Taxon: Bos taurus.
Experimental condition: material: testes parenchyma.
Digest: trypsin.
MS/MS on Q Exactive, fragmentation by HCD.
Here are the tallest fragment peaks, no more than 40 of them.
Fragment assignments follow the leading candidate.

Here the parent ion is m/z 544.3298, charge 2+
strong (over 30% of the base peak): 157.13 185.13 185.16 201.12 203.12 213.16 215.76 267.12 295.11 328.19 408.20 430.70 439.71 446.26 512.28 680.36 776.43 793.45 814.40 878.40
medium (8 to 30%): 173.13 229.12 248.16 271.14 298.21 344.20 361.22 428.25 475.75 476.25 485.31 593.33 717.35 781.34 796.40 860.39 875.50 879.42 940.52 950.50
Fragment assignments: 185.16 (a2), 213.16 (b2), 485.31 (y5), 776.43 (y8), 875.50 (y9)
Candidate sequences: {"VLVSGFPAGLK": "fairly confident"}
Mods: none; Precursor mass error: +1.2 ppm; Matched intensity: 10%; Bonds covered: 3 of 10; Protein: Interferon induced protein 35 (IFI35, F6PSX0); Protein's organism: Bos taurus; Observed mass: 1086.645 Da
Apparently also in the isolation window: M[Oxidation]FLSFPTTK (2+, m/z 544.28): 248.16 (y2), 295.11 (b2), 408.20 (b3), 446.26 (y4), 593.33 (y5), 680.36 (y6), 793.45 (y7), 940.52 (y8)